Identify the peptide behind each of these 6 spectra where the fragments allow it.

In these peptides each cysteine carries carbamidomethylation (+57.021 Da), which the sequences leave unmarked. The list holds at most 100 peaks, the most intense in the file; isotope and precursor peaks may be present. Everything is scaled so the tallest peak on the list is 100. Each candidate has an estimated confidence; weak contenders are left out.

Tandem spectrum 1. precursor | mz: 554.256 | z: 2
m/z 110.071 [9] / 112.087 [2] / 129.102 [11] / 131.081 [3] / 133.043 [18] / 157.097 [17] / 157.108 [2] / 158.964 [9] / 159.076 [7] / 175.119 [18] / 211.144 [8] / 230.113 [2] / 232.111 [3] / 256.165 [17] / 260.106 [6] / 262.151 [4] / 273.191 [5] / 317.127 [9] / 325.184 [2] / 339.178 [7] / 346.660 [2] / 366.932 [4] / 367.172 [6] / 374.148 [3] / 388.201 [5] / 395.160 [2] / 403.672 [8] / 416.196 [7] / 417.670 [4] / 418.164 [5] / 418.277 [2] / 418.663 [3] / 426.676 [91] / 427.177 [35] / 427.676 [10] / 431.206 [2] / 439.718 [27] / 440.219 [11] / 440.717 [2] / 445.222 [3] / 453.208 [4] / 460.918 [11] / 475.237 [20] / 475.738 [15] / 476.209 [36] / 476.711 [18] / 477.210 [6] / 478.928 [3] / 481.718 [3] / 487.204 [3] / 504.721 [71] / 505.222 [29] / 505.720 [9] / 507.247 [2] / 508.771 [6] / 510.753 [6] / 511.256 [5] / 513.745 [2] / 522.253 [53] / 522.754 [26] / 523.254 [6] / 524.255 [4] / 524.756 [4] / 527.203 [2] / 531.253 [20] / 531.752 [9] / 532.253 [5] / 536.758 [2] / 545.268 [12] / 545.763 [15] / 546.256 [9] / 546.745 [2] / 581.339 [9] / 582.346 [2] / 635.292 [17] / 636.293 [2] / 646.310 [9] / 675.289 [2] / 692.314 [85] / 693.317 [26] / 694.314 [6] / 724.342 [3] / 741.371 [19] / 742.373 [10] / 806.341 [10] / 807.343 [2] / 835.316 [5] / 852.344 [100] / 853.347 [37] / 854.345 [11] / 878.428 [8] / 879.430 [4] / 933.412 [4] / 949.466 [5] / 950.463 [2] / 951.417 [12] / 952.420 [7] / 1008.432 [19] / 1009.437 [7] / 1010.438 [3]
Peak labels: y1 = 175.119 | y5 = 635.292 | y6 = 692.314 | y6^2+ = 346.660 | y7 = 852.344 | y7^2+ = 426.676 | y8 = 951.417 | y8^2+ = 476.209 | y9 = 1008.432 | y9^2+ = 504.721 | b2 = 157.097 | b3 = 256.165 | b4 = 416.196 | y1-H2O = 157.108 | y6-NH3 = 675.289 | y7-NH3 = 835.316 | y7-H2O^2+ = 417.670 | y7-NH3^2+ = 418.164 | a2 = 129.102 | a4 = 388.201 | VC-CO internal = 232.111 | VC internal = 260.106 | GVC internal = 317.127 | GVCG internal = 374.148 | imm(R-NH3) = 112.087 | imm(C(cam)) = 133.043 | y7-NH3^2+ M+1 = 418.663 | y7^2+ M+1 = 427.177 | y7^2+ M+2 = 427.676 | y8^2+ M+1 = 476.711 | y8^2+ M+2 = 477.210 | y9^2+ M+1 = 505.222 | y9^2+ M+2 = 505.720 | y5 M+1 = 636.293 | y6 M+1 = 693.317 | y6 M+2 = 694.314 | y7 M+1 = 853.347 | y7 M+2 = 854.345 | y8 M+1 = 952.420 | y9 M+1 = 1009.437 | y9 M+2 = 1010.438
Assignment: VGVCGGS(fo)CKR
Estimated probability: 0.90
Matched intensity: 63% | Protein match: Keratin, type II cuticular Hb6 (KRT86, O43790) | Location: 476-485

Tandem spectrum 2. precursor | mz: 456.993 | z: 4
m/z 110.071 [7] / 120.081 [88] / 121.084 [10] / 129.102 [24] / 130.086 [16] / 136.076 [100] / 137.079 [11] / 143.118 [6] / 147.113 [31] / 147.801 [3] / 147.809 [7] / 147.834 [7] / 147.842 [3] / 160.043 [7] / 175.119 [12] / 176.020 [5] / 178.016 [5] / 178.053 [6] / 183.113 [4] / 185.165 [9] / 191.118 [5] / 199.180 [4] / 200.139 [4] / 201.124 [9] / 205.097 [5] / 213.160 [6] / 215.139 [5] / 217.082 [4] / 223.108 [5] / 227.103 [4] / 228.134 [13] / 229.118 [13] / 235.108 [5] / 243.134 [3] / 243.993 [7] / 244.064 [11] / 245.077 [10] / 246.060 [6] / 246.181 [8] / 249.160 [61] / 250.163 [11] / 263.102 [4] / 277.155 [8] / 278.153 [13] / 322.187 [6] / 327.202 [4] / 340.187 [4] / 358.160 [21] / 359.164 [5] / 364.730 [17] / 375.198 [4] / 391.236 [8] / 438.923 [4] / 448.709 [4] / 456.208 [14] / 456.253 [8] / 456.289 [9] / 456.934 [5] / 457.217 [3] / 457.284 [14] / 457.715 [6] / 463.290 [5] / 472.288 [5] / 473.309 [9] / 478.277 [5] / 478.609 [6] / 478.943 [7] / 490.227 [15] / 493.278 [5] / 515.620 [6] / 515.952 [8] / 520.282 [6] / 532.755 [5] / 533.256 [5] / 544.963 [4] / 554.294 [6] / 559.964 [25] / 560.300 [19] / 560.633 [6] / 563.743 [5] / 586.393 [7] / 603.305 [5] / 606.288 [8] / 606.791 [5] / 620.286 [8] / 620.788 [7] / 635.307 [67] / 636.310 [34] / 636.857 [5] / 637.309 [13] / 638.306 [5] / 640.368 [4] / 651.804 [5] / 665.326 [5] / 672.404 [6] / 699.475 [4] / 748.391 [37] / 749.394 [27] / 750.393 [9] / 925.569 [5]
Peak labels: y1 = 147.113 | y2 = 246.181 | y4 = 473.309 | y5 = 586.393 | y6 = 699.475 | y8 = 925.569 | y8^2+ = 463.290 | y12^3+ = 478.609 | y14^3+ = 559.964 | b2 = 263.102 | b9^2+ = 563.743 | b10^2+ = 620.286 | y1-H2O = 129.102 | y1-NH3 = 130.086 | y11-NH3^2+ = 640.368 | a2 = 235.108 | NLV internal = 327.202 | PEI internal = 340.187 | imm(H) = 110.071 | imm(F) = 120.081 | imm(F) M+1 = 121.084 | y12^3+ M+1 = 478.943 | y14^3+ M+1 = 560.300 | y14^3+ M+2 = 560.633 | b10^2+ M+1 = 620.788
Assignment: FDEHQS(fo)KPEILNLVK
Estimated probability: 0.75

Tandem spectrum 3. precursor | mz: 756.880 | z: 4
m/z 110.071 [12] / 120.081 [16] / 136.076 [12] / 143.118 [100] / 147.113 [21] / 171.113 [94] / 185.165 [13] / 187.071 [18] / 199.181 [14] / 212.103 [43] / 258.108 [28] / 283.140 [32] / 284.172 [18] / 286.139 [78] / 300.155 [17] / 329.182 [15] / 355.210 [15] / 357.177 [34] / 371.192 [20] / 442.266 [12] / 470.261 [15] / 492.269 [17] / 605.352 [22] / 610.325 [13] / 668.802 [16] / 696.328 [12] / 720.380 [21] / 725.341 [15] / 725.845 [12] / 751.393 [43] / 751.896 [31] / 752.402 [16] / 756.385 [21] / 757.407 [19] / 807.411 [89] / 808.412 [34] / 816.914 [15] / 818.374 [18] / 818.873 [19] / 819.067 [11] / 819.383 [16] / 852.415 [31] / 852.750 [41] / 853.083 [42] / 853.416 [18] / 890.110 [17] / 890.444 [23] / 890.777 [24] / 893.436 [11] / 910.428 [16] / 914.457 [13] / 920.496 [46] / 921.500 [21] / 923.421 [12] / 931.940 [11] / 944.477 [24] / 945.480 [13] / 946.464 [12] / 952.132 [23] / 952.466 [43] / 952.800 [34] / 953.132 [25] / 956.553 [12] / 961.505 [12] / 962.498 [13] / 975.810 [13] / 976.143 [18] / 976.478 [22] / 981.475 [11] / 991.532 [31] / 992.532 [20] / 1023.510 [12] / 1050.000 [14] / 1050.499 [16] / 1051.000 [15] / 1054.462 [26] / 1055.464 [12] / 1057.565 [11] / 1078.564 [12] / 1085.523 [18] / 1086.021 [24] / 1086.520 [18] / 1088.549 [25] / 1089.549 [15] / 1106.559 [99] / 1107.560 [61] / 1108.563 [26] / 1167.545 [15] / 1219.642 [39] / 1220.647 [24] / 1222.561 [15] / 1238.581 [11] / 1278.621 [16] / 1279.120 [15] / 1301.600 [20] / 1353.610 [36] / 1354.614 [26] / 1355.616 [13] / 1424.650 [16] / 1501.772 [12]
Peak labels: y1 = 147.113 | y2 = 284.172 | y3 = 355.210 | y4 = 492.269 | y5 = 605.352 | y6 = 720.380 | y7 = 807.411 | y8 = 920.496 | y9 = 991.532 | y10 = 1106.559 | y11 = 1219.642 | y11^2+ = 610.325 | y14 = 1501.772 | y14^2+ = 751.393 | y15^2+ = 816.914 | y17^2+ = 931.940 | y18^2+ = 981.475 | y19^2+ = 1050.000 | y20^2+ = 1085.523 | y24^3+ = 852.415 | y25^3+ = 890.110 | y27^3+ = 952.132 | y28^3+ = 975.810 | b2 = 171.113 | b3 = 286.139 | b4 = 357.177 | b5 = 470.261 | y10-H2O = 1088.549 | y17-NH3^2+ = 923.421 | a2 = 143.118 | a4 = 329.182 | a5 = 442.266 | AD internal = 187.071 | PN internal = 212.103 | ADA internal = 258.108 | PNA internal = 283.140 | DAL internal = 300.155 | ADAL internal = 371.192 | imm(H) = 110.071 | y14^2+ M+1 = 751.896 | y14^2+ M+2 = 752.402 | y7 M+1 = 808.412 | y24^3+ M+1 = 852.750 | y24^3+ M+2 = 853.083 | y24^3+ M+3 = 853.416 | y25^3+ M+1 = 890.444 | y25^3+ M+2 = 890.777 | y8 M+1 = 921.500 | y27^3+ M+1 = 952.466 | y27^3+ M+2 = 952.800 | y27^3+ M+3 = 953.132 | y28^3+ M+1 = 976.143 | y28^3+ M+2 = 976.478 | y9 M+1 = 992.532 | y19^2+ M+1 = 1050.499 | y19^2+ M+2 = 1051.000 | y20^2+ M+1 = 1086.021 | y20^2+ M+2 = 1086.520 | y10-H2O M+1 = 1089.549 | y10 M+1 = 1107.560 | y10 M+2 = 1108.563 | y11 M+1 = 1220.647
Assignment: VADALTNAVAHVDDMPNALS(fo)ALSDLHAHK
Estimated probability: 0.90
Matched intensity: 75% | Protein match: Hemoglobin subunit alpha (HBA1, P69905) | Location: 63-91

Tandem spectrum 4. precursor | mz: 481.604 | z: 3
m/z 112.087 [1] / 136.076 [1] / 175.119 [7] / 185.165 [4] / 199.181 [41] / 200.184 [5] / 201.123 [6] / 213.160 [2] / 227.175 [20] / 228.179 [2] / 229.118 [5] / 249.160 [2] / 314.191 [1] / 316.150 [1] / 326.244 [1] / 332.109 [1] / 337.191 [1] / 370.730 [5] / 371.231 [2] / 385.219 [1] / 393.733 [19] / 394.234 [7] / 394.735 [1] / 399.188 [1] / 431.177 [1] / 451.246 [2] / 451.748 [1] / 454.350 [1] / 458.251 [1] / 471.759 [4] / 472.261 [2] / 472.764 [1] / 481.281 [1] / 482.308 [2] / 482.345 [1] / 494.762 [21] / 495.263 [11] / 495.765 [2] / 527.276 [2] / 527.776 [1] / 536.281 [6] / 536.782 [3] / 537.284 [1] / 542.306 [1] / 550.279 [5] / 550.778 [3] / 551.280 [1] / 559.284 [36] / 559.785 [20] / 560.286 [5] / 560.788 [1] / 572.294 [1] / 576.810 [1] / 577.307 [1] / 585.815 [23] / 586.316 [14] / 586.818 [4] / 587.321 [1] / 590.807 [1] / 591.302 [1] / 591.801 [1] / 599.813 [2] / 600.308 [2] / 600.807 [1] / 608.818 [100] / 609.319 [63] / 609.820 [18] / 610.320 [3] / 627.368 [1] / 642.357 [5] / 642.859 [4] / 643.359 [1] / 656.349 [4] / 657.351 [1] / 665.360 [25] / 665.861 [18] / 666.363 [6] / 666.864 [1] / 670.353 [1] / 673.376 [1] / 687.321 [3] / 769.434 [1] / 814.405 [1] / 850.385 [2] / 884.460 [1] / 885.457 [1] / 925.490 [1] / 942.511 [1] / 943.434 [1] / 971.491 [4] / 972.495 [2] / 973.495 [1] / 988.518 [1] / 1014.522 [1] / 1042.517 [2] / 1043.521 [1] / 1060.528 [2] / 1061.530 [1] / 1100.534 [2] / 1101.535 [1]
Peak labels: y1 = 175.119 | y5 = 673.376 | y5^2+ = 337.191 | y6^2+ = 393.733 | y7^2+ = 451.246 | y8 = 988.518 | y8^2+ = 494.762 | y9^2+ = 559.284 | y10^2+ = 608.818 | y11^2+ = 665.360 | b2 = 227.175 | b3 = 326.244 | y2-NH3 = 314.191 | y4-NH3 = 542.306 | y5-NH3 = 656.349 | y6-NH3 = 769.434 | y6-NH3^2+ = 385.219 | y8-NH3 = 971.491 | y9-NH3 = 1100.534 | y9-H2O^2+ = 550.279 | y10-H2O^2+ = 599.813 | y10-NH3^2+ = 600.308 | a2 = 199.181 | LV-CO internal = 185.165 | VE-CO internal = 201.123 | LV internal = 213.160 | VE internal = 229.118 | VES internal = 316.150 | ESD internal = 332.109 | VESD internal = 431.177 | imm(R-NH3) = 112.087 | a2 M+1 = 200.184 | b2 M+1 = 228.179 | y6^2+ M+1 = 394.234 | y6^2+ M+2 = 394.735 | y7^2+ M+1 = 451.748 | y8^2+ M+1 = 495.263 | y8^2+ M+2 = 495.765 | y9-H2O^2+ M+1 = 550.778 | y9-H2O^2+ M+2 = 551.280 | y9^2+ M+1 = 559.785 | y9^2+ M+2 = 560.286 | y9^2+ M+3 = 560.788 | y10-NH3^2+ M+1 = 600.807 | y10^2+ M+1 = 609.319 | y10^2+ M+2 = 609.820 | y10^2+ M+3 = 610.320 | y5-NH3 M+1 = 657.351 | y11^2+ M+1 = 665.861 | y11^2+ M+2 = 666.363 | y11^2+ M+3 = 666.864 | y8-NH3 M+1 = 972.495 | y8-NH3 M+2 = 973.495 | y9-NH3 M+1 = 1101.535
Assignment: LLVESDINS(fo)IRR
Estimated probability: 0.85
Matched intensity: 82% | Protein match: Keratin, type I cuticular Ha4 (KRT34, O76011) | Location: 153-164

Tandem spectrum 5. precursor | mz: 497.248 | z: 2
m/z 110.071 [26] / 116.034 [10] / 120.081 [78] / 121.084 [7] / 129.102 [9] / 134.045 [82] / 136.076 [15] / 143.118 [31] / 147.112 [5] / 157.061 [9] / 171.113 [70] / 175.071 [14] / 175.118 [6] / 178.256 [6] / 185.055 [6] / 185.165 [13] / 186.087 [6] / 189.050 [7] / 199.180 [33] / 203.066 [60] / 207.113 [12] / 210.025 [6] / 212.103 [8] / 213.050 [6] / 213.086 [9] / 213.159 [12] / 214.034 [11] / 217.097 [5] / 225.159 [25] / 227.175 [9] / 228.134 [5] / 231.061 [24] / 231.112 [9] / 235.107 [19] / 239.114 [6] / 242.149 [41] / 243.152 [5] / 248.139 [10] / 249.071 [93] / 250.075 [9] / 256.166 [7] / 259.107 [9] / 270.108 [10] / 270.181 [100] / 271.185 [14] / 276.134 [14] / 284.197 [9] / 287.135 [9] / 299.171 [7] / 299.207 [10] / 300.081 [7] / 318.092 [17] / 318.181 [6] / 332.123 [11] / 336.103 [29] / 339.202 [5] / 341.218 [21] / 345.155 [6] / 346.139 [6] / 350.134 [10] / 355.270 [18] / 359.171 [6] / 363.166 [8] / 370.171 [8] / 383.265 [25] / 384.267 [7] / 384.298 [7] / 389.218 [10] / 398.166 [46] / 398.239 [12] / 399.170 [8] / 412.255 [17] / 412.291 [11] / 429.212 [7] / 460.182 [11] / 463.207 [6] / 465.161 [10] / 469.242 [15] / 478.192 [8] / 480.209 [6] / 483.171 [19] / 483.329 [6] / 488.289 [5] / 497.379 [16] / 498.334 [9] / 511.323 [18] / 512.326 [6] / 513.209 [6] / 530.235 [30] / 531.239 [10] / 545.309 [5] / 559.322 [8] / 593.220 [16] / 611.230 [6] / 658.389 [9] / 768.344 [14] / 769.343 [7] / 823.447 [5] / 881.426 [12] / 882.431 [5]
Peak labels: y1 = 134.045 | y2 = 249.071 | y3 = 336.103 | y4 = 483.171 | y5 = 611.230 | b2 = 171.113 | b3 = 270.181 | b4 = 383.265 | b5 = 511.323 | b6 = 658.389 | y1-H2O = 116.034 | y2-H2O = 231.061 | y3-H2O = 318.092 | y4-H2O = 465.161 | y5-H2O = 593.220 | a2 = 143.118 | a4 = 355.270 | a5 = 483.329 | SD-CO internal = 175.071 | SD-H2O internal = 185.055 | VI-CO internal = 185.165 | SD internal = 203.066 | FS-CO internal = 207.113 | VI internal = 213.159 | FS-H2O internal = 217.097 | FS internal = 235.107 | IQ internal = 242.149 | QF-CO internal = 248.139 | QF internal = 276.134 | AVI internal = 284.197 | FSD-H2O internal = 332.123 | VIQ internal = 341.218 | QFS-H2O internal = 345.155 | FSD internal = 350.134 | QFS internal = 363.166 | IQF internal = 389.218 | AVIQ internal = 412.255 | QFSD internal = 478.192 | VIQF internal = 488.289 | imm(F) = 120.081 | imm(F) M+1 = 121.084 | IQ internal M+1 = 243.152 | y2 M+1 = 250.075 | b3 M+1 = 271.185 | b4 M+1 = 384.267 | b5 M+1 = 512.326
Assignment: VAVIQFSDD
Estimated probability: 0.99
Matched intensity: 64% | Protein match: Collagen alpha-3(VI) chain (COL6A3, P12111) | Location: 1271-1279 | Specificity: one end was not made by the enzyme

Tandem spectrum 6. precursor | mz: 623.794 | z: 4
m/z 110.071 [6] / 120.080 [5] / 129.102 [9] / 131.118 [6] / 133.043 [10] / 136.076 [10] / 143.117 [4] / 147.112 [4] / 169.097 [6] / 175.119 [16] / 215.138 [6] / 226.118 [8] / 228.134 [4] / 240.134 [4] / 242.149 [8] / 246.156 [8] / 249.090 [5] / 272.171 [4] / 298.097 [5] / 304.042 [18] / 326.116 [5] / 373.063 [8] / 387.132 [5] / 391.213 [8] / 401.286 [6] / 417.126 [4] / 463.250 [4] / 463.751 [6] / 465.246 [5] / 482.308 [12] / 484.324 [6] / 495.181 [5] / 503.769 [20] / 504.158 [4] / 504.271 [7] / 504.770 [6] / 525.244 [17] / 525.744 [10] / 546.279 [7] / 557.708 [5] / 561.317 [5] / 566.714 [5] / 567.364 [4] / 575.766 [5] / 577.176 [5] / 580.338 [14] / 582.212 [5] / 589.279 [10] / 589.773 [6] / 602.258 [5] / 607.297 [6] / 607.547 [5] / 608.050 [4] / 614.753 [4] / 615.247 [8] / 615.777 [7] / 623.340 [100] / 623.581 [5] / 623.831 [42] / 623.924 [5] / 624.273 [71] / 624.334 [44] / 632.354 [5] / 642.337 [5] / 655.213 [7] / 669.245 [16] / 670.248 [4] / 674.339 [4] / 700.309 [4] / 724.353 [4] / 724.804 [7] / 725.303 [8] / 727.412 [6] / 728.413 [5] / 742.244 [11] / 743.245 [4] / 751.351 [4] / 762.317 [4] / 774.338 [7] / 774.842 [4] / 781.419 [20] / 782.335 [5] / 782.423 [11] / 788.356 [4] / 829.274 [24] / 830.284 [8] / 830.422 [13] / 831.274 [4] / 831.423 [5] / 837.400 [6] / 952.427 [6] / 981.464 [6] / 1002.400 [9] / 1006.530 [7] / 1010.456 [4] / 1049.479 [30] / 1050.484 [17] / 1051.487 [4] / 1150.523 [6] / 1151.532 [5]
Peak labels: y1 = 175.119 | y4 = 546.279 | y5 = 674.339 | y6 = 837.400 | y7 = 952.427 | y8 = 1049.479 | y8^2+ = 525.244 | y9 = 1150.523 | y9^2+ = 575.766 | b2 = 242.149 | b9 = 981.464 | imm(H) = 110.071 | imm(F) = 120.080 | imm(Y) = 136.076 | y8^2+ M+1 = 525.744 | y8 M+1 = 1050.484 | y8 M+2 = 1051.487 | y9 M+1 = 1151.532
Assignment: IQEASHSQ(deam)VLTM(ox)TPDYQSHFR
Estimated probability: 0.85
Matched intensity: 17% | Protein match: Keratin, type I cuticular Ha2 (KRT32, Q14532) | Location: 128-148

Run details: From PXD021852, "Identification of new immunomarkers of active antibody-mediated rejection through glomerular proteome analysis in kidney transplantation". The sample originates from Homo sapiens. The sample was digested using trypsin. Mass spectrometer used: Orbitrap Fusion Lumos.